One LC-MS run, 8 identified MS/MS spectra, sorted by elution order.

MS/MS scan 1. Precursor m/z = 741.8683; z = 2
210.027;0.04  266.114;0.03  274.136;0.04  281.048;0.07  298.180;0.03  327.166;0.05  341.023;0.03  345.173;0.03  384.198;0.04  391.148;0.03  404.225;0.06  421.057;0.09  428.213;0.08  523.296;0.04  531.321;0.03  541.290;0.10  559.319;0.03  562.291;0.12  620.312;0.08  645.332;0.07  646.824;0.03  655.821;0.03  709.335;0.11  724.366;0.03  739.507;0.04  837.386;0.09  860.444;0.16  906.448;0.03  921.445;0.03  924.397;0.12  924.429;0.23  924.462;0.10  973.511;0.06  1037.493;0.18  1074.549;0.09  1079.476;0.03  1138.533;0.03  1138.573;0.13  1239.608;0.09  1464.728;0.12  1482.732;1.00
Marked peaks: y4 404.225; y6 562.291; y7 709.335; y8 837.386; y9 924.429; y10 1037.493; y11 1138.533; y12 1239.608; y12(2+) 620.312; y13(2+) 655.821; b4 345.173; b6 559.319; b9 921.445; y7-64 645.332; y10-64 973.511; y11-64 1074.549; y13-18(2+) 646.824; b4-18 327.166; b5-18 428.213; b6-18 541.290
Interpretation: ATATTISQM[Oxidation]SASAAR [very high]
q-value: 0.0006

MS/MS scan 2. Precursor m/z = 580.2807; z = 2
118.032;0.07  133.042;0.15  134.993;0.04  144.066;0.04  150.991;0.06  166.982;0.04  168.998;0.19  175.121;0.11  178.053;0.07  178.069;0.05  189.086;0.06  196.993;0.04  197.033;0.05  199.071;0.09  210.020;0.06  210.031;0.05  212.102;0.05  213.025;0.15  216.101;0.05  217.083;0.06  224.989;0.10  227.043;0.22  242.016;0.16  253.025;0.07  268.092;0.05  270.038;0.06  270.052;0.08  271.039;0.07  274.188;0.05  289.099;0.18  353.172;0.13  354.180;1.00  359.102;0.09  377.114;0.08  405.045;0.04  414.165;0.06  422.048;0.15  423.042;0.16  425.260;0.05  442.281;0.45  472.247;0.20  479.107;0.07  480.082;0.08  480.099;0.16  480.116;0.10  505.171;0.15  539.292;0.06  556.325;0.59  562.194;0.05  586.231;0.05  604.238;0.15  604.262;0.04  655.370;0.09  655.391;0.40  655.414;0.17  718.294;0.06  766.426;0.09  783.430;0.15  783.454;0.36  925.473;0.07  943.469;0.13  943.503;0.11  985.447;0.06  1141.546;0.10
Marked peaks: y1 175.121; y2 274.188; y4 442.281; y5 556.325; y6 655.391; y7 783.454; y8 943.469; y8(2+) 472.247; b2 217.083; b3 377.114; b4 505.171; b5 604.238; b6 718.294; b9 985.447; y4-17 425.260; y5-17 539.292; y7-17 766.426; b2-18 199.071; b3-18 359.102; b5-18 586.231; a2 189.086; imm. C(cam) 133.042
Interpretation: DTC[Carbamidomethyl]QVNPAVR [very high]
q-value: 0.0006

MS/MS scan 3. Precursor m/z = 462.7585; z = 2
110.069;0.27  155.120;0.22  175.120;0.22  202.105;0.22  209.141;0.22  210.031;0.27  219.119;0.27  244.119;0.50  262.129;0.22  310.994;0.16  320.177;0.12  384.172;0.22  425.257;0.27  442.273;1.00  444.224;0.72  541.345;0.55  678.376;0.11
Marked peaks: y1 175.120; y4 442.273; y5 541.345; b3 384.172; y4-17 425.257; a2 219.119; imm. H 110.069
Interpretation: M[Oxidation]VHVPLGR [high]
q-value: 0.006

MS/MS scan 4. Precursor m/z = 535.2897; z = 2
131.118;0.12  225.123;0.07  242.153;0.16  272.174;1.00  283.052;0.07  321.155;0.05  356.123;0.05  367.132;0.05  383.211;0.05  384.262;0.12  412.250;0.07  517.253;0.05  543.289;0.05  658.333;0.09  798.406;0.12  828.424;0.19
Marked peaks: y2 272.174; y5 543.289; y6 658.333; y8 828.424; b2 242.153; b4 412.250; b8 798.406; y6-17(2+) 321.155; b2-17 225.123; a4 384.262
Interpretation: LQGIDVGDPR [high]
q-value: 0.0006

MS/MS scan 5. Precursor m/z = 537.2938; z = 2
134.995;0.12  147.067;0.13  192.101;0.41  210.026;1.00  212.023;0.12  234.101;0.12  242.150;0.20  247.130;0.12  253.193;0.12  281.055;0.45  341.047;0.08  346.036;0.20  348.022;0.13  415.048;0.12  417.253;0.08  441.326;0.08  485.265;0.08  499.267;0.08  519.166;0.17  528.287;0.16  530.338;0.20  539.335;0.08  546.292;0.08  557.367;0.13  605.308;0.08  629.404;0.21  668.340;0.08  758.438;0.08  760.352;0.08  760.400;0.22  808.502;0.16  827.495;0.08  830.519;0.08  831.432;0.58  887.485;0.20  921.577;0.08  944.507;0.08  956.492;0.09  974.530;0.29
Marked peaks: y3 417.253; y4 530.338; y5 629.404; y6 758.438; y7 887.485; y8 974.530; y8-18 956.492; p-18(2+) 528.287
Interpretation: VSEEVLLER [high]
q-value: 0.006

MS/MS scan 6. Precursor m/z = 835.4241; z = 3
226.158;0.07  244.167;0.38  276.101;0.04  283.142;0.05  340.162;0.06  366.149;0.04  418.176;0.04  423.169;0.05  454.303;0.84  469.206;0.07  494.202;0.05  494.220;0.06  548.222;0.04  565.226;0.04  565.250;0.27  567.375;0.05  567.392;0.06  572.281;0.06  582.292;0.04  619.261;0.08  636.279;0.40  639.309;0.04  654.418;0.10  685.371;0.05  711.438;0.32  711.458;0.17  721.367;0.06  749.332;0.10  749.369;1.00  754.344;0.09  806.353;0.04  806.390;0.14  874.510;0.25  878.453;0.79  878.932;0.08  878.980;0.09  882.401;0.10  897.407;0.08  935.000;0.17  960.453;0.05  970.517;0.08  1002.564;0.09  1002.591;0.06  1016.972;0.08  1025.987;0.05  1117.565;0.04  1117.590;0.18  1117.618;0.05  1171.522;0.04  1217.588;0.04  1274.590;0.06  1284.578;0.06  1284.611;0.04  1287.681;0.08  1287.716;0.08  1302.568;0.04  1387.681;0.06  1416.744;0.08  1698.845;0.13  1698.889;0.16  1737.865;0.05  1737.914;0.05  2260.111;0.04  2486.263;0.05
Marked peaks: y2 244.167; y4 454.303; y5 567.392; y6 654.418; y7 711.438; y8 874.510; y9 1002.564; y10 1117.590; y12 1287.681; y13 1416.744; y16 1698.889; y17(2+) 878.453; y18(2+) 935.000; y19(2+) 970.517; b3 366.149; b4 494.202; b5 565.250; b6 636.279; b7 749.369; b8 806.390; b10 960.453; b13 1274.590; b14 1387.681; y17-18 1737.865; b5-17 548.222; b6-64 572.281; b6-17 619.261; b7-64 685.371; int(M[Oxidation]Q) 276.101; int(PGQ) 283.142; int(GPGQ) 340.162; int(M[Oxidation]QAA) 418.176; int(FM[Oxidation]Q) 423.169; int(PGQEG) 469.206; int(PGQEGL) 582.292
Interpretation: AFM[Oxidation]QAAIGPGQEGLDQYGSIPLPK [very high]
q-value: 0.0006

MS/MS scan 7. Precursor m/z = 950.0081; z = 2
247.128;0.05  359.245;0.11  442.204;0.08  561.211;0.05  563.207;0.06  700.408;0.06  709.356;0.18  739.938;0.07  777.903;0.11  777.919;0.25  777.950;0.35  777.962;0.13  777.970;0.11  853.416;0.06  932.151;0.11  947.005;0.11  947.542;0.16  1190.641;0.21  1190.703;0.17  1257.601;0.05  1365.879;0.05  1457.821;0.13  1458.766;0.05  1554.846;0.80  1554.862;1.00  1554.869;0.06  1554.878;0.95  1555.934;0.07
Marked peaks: y3 359.245; y9 947.542; y12 1190.641; y15 1457.821; y16 1554.862; y16(2+) 777.950; b5 442.204; b8 709.356; b10 853.416
Interpretation: GTGEPPGIGSVGGLFVDALR [high]
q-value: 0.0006

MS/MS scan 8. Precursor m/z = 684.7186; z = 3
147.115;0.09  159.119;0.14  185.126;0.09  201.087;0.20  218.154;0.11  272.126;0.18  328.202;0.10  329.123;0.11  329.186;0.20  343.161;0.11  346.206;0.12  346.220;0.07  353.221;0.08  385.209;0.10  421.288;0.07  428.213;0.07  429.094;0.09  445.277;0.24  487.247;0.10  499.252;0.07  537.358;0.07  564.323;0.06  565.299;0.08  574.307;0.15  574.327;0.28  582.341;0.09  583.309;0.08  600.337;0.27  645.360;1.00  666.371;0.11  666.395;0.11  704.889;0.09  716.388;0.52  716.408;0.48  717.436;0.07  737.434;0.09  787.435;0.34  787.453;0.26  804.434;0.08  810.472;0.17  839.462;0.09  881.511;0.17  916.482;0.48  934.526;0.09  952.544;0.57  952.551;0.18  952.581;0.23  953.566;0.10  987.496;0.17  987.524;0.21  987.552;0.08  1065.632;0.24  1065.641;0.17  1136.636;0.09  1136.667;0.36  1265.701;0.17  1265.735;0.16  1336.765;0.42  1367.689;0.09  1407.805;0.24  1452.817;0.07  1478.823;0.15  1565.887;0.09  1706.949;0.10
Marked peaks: y1 147.115; y2 218.154; y3 346.206; y4 445.277; y5 574.327; y6 645.360; y7 716.388; y8 787.435; y9 916.482; y10 987.524; y15 1452.817; y16 1565.887; b5 487.247; b6 600.337; b8 810.472; b9 881.511; b10 952.544; b11 1065.632; b12 1136.667; b13 1265.701; b14 1336.765; b15 1407.805; b16 1478.823; b18 1706.949; y3-18 328.202; y3-17 329.186; y8-18(2+) 385.209; b6-17 583.309; b10-18 934.526; int(AE) 201.087; int(AEA) 272.126; int(AEAA) 343.161; int(PLAA) 353.221; int(AEVQ) 428.213
Interpretation: TGSLQLPLAALAEAAAEVQAK [very high]
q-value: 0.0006

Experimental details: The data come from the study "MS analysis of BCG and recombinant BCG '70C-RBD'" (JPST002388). Sample details: organism: Mycobacterium bovis BCG; medium: Sauton medium; extract: SDS-PAGE gel band, in-gel trypsin digest. Peptides were produced with trypsin as the protease. The mass spectrometer used for acquisition was TripleTOF 5600.